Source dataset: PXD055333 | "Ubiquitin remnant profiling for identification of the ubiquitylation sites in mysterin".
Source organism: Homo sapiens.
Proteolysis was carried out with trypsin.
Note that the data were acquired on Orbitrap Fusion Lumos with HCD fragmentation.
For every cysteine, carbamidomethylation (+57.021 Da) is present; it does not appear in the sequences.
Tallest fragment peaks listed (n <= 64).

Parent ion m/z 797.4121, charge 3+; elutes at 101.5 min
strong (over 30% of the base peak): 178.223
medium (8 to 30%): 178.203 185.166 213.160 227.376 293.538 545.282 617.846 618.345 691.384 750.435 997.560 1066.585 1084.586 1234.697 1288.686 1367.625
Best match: TGSEMLQELLGFSPLK[+114.0429]PLCR
Confidence in the match: toss-up
Annotation: 545.282 y_4, 997.560 y_7, 1066.585 y_8-H2O, 1084.586 y_8, 1288.686 y_10